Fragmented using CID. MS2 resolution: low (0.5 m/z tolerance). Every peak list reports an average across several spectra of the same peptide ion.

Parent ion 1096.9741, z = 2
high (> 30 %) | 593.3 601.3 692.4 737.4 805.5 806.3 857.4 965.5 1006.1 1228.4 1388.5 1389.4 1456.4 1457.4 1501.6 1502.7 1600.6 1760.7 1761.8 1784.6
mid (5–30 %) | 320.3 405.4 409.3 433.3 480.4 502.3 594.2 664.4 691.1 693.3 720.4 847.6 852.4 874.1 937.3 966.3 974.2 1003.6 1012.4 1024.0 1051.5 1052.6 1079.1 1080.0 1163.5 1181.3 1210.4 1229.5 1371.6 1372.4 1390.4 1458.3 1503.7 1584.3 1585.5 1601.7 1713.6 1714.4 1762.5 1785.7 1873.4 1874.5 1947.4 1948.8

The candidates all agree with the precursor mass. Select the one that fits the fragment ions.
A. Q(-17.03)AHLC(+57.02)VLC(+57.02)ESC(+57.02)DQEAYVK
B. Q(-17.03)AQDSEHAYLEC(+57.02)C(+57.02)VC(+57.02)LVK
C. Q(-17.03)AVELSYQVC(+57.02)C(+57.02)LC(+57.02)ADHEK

A, i.e. Q(-17.03)AHLC(+57.02)VLC(+57.02)ESC(+57.02)DQEAYVK. b and y ions matched: 28 for A, 4 for B and 2 for C.

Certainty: near certain, 98%
Annotated peaks: 409.3 is y3, 480.4 is y4, 737.4 is y6, 852.4 is y7, 1012.4 is y8, 1228.4 is y10, 1388.5 is y11, 1501.6 is y12, 1600.6 is y13, 1760.7 is y14, 1006.1 is y16(2+), 320.3 is b3, 433.3 is b4, 593.3 is b5, 692.4 is b6, 805.5 is b7, 965.5 is b8, 1181.3 is b10, 1456.4 is b12, 1713.6 is b14, 857.4 is b14(2+), 1784.6 is b15, 1024.0 is b17(2+), 1210.4 is y10-H2O, 1163.5 is b10-H2O, 664.4 is a6, 937.3 is a8 or y15(2+), 594.2 is b5+i, 693.3 is b6+i, 1229.5 is y10+i, 1389.4 is y11+i, 1457.4 is b12+i, 1502.7 is y12+i, 1601.7 is y13+i, 1714.4 is b14+i, 1761.8 is y14+i, 1785.7 is b15+i